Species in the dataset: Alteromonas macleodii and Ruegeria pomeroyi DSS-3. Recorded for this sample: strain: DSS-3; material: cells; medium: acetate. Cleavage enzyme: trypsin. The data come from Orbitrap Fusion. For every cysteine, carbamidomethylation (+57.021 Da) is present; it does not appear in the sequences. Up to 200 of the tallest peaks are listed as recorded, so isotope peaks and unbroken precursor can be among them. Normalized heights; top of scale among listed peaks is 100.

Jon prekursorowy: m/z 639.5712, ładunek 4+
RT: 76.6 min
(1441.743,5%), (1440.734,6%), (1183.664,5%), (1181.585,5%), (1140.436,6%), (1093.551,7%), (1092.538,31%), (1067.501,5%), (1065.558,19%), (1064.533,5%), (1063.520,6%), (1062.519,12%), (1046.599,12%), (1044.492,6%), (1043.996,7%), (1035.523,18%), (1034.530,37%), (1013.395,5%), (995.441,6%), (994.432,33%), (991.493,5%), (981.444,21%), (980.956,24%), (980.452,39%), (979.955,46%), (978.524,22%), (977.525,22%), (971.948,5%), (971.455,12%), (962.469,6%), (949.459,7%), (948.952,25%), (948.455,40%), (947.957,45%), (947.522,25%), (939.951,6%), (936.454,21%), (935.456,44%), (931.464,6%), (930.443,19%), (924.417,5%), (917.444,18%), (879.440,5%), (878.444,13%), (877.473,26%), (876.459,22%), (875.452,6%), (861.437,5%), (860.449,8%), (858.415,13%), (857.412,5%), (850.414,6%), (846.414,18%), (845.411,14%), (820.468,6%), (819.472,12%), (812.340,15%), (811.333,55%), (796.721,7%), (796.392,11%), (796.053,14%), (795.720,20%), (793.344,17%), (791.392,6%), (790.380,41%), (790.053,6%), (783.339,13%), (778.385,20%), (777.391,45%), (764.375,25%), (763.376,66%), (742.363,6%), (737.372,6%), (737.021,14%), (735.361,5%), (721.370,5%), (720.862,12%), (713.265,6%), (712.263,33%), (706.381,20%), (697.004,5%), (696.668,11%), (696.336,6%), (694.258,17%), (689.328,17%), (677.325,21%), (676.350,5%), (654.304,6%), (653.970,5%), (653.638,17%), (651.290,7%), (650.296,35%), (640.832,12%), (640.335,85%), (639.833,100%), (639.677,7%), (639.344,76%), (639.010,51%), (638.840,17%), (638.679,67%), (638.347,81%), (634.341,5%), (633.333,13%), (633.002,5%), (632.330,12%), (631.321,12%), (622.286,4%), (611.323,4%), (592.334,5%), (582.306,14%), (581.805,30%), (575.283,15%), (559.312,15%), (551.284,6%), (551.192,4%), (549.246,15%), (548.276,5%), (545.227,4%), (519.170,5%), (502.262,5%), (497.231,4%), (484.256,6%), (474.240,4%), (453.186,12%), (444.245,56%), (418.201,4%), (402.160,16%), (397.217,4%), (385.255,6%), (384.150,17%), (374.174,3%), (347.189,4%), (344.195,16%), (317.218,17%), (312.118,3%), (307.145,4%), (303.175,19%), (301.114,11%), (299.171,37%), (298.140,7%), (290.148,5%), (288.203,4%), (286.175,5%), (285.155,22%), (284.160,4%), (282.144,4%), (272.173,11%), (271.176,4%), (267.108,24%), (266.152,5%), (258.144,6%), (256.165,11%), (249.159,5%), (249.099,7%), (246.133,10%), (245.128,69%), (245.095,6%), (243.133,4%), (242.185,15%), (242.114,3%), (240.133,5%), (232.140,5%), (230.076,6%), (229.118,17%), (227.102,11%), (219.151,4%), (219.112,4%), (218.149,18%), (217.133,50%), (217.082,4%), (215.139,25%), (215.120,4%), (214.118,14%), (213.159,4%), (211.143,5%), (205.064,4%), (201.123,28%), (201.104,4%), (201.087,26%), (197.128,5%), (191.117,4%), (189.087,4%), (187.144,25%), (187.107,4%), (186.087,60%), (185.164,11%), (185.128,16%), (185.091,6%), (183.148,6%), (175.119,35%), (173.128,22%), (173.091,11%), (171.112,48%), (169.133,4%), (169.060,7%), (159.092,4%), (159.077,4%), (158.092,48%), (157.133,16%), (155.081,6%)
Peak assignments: 317.22 y3, 559.31 y5, 706.38 y6, 819.47 y7, 947.52 y8, 1046.60 y9, 1183.66 y10, 592.33 y10^2+, 1440.73 y12, 979.96 y16^2+, 653.64 y16^3+, 1044.00 y17^2+, 696.34 y17^3+, 795.72 y20^3+, 171.11 b2, 285.16 b3, 242.19 y2-H2O, 947.96 y16-CH4SO^2+, 653.97 y16^3+ isotope, 654.30 y16^3+ 2nd isotope, 696.67 y17^3+ isotope, 697.00 y17^3+ 2nd isotope, 796.05 y20^3+ isotope, 796.39 y20^3+ 2nd isotope, 796.72 y20^3+ 3rd isotope, 820.47 y7 isotope, 948.46 y16-CH4SO^2+ isotope, 948.95 y16-CH4SO^2+ 2nd isotope, 949.46 y16-CH4SO^2+ 3rd isotope, 980.45 y16^2+ isotope, 980.96 y16^2+ 2nd isotope, 1044.49 y17^2+ isotope, 1441.74 y12 isotope
Possible peptides:
1. AVNALKPM(ox)NCPCHVQIFNQGLK, probability 0.90
Monoisotopic mass: 2554.2607 Da
Matched intensity: 17%
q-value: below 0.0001
Protein: Threonine--tRNA ligase (thrS, Q5LTX8)
Neutral mass: 2554.256 Da
Order not fixed by the main ion series: A1-V2, A4-L5, P7-C10, P11-C12, N18-Q19, G20-K22